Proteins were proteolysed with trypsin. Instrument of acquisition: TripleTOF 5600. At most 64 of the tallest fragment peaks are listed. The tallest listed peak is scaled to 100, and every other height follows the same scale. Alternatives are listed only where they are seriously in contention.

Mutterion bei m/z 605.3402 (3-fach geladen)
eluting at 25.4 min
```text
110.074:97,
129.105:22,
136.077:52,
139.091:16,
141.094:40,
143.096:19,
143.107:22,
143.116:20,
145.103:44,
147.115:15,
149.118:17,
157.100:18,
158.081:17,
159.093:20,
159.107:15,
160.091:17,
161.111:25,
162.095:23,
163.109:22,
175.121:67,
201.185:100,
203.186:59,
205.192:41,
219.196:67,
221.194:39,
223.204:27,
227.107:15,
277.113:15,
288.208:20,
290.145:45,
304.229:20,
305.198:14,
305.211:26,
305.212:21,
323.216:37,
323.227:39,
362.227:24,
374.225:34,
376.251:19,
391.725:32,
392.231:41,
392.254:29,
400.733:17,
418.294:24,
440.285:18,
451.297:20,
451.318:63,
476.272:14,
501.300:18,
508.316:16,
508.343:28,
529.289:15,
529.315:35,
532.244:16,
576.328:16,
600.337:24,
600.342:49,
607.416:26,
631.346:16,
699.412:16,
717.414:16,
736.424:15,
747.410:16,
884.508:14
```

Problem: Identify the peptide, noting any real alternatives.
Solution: [iTRAQ8plex]-SHAVTMFEVGK[iTRAQ8plex]
Estimated probability: 98%

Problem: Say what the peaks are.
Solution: imm(H) at 110.07, tag ion at 305.21, b5-H2O²⁺ at 391.73, b5²⁺ at 400.73, y1 at 451.32, y2 at 508.34, b3 at 600.34, y3 at 607.42, b4 at 699.41